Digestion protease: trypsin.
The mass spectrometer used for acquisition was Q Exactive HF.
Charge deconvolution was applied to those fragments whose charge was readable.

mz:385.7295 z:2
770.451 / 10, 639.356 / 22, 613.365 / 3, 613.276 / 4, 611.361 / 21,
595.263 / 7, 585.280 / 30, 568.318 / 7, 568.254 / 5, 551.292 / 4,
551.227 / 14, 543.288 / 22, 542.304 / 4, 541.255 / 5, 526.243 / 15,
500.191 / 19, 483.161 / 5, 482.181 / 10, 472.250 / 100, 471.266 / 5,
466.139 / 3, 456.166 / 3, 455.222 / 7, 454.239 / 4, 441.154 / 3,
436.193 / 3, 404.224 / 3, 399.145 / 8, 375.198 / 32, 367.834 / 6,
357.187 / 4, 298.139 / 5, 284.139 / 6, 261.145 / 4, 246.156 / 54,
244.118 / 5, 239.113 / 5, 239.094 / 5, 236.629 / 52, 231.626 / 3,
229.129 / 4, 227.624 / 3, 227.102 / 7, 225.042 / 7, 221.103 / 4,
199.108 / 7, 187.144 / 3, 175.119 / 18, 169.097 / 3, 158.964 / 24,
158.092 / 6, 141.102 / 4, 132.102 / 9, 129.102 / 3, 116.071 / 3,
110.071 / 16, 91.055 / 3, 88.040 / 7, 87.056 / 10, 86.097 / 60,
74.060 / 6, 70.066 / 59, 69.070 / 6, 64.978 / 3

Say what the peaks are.
y1 +L (132.102) | b4 (471.266) | b5 +P (568.318) | b6 +A (639.356) | b4-NH3 (454.239) | b4-NH3^2 (227.624) | b5-NH3 (551.292) | a6 (611.361) | p (770.451) | EPA internal (298.139) | immonium P (70.066) | immonium L/I (86.097)

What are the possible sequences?
KRGEPAL (fairly high)